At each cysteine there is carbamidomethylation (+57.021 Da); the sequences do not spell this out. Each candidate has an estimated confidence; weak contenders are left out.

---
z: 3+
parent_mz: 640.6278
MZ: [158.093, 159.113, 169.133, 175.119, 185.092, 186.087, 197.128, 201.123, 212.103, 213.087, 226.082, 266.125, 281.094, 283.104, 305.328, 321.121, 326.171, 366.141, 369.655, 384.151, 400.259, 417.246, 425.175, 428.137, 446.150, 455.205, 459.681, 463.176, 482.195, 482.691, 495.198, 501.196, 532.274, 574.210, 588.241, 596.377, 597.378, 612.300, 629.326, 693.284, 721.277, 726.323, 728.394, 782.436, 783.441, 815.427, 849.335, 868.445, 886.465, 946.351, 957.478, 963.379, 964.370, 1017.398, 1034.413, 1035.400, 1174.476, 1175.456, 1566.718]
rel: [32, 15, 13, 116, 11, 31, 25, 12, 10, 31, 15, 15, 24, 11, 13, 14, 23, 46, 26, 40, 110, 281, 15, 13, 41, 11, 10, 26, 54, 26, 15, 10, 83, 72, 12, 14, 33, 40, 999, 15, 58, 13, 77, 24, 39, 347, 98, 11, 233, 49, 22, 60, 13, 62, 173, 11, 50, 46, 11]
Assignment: CFHQ(+0.98)FQNAASVPDLER
Conf.: 30%
Other candidates: none of these (prob. 70%)
Precursor neutral mass: 1918.862 Da
Peak annotations:
175.119  y1
417.246  y3
532.274  y4
629.326  y5
728.394  y6
815.427  y7
886.465  y8
574.210  b4
721.277  b5
849.335  b6
425.175  b6²⁺
963.379  b7
482.195  b7²⁺
1034.413  b8
158.093  y1-NH3
612.300  y5-NH3
868.445  y8-H2O
946.351  b7-NH3
1017.398  b8-NH3
1174.476  b10-H2O
1175.456  b10-NH3
693.284  a5
169.133  internal VP-CO
185.092  internal PD-CO
186.087  internal NA
197.128  internal VP
213.087  internal PD
326.171  internal PDL

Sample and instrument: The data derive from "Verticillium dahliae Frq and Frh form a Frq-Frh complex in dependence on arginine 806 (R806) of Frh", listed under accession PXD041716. Biological source: Verticillium dahliae JR2. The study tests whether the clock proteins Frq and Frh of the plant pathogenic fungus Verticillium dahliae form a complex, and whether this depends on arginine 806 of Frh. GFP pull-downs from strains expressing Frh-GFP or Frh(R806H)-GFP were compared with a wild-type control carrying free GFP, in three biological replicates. Conditions of this sample: strain: JR2; material: mycelium; medium: simulated xylem medium; time: 2 days; extract: GFP pull-down eluate. Proteins were subjected to digestion with trypsin. Mass spectrometer: Q Exactive HF. Processing: isotope clusters collapsed and converted to charge 1; other peaks left as measured.